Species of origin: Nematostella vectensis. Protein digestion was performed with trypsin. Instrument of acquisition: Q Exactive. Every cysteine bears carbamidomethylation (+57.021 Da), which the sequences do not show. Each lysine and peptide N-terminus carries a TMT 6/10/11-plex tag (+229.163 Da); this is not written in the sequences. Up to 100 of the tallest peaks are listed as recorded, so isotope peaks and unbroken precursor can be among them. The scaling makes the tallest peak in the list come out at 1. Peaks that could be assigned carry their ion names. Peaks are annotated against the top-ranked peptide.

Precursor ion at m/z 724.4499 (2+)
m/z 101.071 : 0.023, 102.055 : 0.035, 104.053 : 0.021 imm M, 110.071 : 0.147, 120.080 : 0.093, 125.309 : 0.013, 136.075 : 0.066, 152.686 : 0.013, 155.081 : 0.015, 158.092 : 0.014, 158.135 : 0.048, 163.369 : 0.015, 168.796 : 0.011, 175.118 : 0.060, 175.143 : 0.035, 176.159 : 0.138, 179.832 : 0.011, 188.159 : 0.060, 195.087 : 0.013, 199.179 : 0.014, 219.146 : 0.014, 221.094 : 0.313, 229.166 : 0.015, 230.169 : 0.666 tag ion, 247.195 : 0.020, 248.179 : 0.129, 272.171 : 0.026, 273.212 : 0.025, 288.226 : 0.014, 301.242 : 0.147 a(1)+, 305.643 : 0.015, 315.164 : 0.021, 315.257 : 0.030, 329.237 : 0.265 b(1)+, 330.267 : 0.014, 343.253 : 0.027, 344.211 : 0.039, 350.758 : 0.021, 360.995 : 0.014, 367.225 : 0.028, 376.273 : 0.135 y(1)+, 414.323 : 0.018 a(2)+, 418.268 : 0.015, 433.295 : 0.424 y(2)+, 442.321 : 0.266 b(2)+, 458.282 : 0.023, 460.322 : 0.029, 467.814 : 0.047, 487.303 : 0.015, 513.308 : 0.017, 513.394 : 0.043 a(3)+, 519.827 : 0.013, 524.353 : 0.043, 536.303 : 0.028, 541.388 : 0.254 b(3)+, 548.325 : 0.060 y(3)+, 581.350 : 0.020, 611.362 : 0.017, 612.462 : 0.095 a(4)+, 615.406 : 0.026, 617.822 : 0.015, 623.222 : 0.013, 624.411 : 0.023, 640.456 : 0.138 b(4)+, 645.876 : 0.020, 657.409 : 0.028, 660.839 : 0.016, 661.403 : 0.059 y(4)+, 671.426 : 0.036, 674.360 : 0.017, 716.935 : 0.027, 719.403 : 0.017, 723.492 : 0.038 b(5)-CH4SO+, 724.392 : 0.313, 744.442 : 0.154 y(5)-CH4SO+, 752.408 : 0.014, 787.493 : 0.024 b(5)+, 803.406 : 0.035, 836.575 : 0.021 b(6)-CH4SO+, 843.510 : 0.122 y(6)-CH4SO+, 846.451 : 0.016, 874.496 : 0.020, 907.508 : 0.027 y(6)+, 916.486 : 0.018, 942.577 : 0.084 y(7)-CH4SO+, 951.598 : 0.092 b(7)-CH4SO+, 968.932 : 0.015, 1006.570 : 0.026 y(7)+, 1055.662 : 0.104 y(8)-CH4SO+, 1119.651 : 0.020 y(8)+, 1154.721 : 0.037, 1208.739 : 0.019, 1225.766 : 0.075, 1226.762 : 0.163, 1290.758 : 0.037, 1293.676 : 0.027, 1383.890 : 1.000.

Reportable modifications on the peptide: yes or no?
Yes, this peptide has oxidation on M5.

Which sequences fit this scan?
  VLVVM(ox)LDGK	high

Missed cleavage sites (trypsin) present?
No, none.

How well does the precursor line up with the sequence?
Expected m/z 724.4516; deviation -2.3 ppm.

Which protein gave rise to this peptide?
VWFA domain-containing protein (NEMVEDRAFT_v1g207953, A7S7E3), residues 6932 to 6940.

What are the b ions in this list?
b1, b2, b3, b4 and b5.